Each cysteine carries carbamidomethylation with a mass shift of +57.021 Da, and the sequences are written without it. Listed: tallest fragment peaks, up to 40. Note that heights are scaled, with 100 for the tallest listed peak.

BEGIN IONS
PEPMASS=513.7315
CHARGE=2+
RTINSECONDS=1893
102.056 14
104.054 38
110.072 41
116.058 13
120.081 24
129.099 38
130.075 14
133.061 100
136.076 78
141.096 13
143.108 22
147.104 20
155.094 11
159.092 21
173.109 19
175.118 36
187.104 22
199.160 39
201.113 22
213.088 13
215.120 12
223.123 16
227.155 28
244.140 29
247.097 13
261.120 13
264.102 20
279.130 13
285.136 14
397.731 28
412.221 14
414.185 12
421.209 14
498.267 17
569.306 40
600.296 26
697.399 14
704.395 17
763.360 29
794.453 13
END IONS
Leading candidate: KDVDAAYMN, 45%; alternatively something unlisted, 55%
Neutral mass: 1025.448 Da
Annotated peaks: 104.05 [imm M], 133.06 [y1], 136.08 [imm Y], 264.10 [y2], 600.30 [b6], 763.36 [b7]

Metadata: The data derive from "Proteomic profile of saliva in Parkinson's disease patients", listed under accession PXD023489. The sample under study is from Homo sapiens. Experimental condition: material: saliva. Proteolytic enzyme: trypsin. Recorded on Q Exactive.